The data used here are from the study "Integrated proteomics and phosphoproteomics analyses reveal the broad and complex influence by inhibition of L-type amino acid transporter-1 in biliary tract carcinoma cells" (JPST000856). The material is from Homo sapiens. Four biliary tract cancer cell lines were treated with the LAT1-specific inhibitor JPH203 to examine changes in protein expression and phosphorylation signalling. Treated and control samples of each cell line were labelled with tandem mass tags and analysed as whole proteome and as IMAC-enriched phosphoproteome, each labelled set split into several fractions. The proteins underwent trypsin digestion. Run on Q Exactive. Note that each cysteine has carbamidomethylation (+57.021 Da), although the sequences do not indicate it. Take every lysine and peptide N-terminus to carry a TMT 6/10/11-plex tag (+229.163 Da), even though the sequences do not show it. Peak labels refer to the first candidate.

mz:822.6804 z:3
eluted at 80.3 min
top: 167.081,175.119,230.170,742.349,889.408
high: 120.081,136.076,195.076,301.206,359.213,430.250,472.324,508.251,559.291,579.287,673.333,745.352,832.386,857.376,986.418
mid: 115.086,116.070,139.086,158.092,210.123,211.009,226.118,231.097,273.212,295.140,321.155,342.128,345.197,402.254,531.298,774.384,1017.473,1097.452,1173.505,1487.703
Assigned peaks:
y1 175.119
y3^2 226.118
y4 508.251
y5 579.287
y6 742.349
y7 857.376
y8 986.418
b1 301.206
b2 430.250
b3 559.291
b4 673.333
b5 774.384
b6 889.408
b7 1017.473
y1-NH3 158.092
y9-NH3 1097.452
a1 273.212
a2 402.254
a3 531.298
F immonium 120.081
Y immonium 136.076
intact tag 230.170
Candidate peptides:
1) AEENTDQAS(ph)PQEDYAGFER 99%
Elemental formula: C97[13C]4H150N26[15N]O43P; Monoisotopic mass: 2465.0223 Da; Mass error: -1.2 ppm; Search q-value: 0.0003; Species: Homo sapiens; Observed mass: 2465.019 Da; Residues whose order the peaks leave open: A8-Q11, F17-E18